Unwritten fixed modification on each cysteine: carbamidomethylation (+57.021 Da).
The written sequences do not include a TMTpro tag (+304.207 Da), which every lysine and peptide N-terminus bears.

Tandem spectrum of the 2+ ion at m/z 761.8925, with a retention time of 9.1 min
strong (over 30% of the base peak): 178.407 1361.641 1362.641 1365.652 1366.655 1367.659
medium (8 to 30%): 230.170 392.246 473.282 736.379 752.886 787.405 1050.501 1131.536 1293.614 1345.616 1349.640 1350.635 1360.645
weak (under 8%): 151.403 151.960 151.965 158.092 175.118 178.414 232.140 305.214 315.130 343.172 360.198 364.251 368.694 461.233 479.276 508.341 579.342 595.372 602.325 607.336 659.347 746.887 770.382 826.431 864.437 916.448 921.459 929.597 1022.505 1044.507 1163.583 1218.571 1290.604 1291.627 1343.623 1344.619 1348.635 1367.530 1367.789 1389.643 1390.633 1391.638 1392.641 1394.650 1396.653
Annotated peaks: y1 at 175.118, y2 at 232.140, y3 at 360.198, y4 at 473.282, y5 at 602.325, y6 at 659.347, y7 at 787.405, y8 at 916.448, y9 at 1044.507, y10 at 1131.536, b1 at 392.246, b2 at 479.276, b3 at 607.336, b4 at 736.379, b5 at 864.437, b6 at 921.459, b7 at 1050.501, b8 at 1163.583, y1-NH3 at 158.092, y3-NH3 at 343.172, y7-NH3 at 770.382, a1 at 364.251, a3 at 579.342, a7 at 1022.505, parent-H2O^2+ at 752.886, EQG internal at 315.130, whole tag at 305.214
Candidates: {"SSQEQGELQGR": "almost certain, 99%"}
Calculated monoisotopic mass: 1521.7708 Da | Error: -0.2 ppm | Matched intensity: 22% | Backbone bonds with an ion: 10 of 10 | Protein's organism: Homo sapiens | Precursor neutral mass: 1521.770 Da | Order not shown by the fragments: none

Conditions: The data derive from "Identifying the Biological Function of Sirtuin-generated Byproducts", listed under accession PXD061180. Organism of origin: Homo sapiens. The digesting enzyme was trypsin. Data were collected with HCD fragmentation on Orbitrap Fusion Lumos.